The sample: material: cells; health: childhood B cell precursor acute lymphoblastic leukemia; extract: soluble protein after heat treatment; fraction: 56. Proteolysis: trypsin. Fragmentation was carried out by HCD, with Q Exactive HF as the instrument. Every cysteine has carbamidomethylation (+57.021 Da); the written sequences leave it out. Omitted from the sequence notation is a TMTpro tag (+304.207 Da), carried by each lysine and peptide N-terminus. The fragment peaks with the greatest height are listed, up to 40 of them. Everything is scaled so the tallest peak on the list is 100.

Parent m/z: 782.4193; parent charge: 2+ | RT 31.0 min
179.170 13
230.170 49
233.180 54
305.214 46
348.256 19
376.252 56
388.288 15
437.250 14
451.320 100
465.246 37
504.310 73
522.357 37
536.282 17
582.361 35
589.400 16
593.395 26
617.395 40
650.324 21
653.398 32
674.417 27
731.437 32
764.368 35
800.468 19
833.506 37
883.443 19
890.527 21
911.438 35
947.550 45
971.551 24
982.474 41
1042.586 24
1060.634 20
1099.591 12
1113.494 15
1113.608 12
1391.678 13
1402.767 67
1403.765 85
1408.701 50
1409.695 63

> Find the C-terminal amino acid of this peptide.
Residue: lysine (K).

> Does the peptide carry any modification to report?
None.

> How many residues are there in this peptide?
Its length is 8 residues.

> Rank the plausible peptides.
CANNFAMK
Reliability: confident

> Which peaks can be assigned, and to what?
{"y1": 451.320, "y2": 582.361, "y3": 653.398, "y4": 800.468, "y7": 1099.591, "b1": 465.246, "b2": 536.282, "b3": 650.324, "b4": 764.368, "b5": 911.438, "b6": 982.474, "a1": 437.250, "a5": 883.443, "cleaved tag": 305.214}

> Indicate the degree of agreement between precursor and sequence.
Theoretical m/z 782.4170; mass error +2.9 ppm.

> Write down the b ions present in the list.
b1, b2, b3, b4, b5 and b6.

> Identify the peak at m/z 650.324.
m/z: 650.324 | Ion: b3 | Description: the first 3 residues (CAN), charge 1+

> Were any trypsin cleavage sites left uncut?
None present.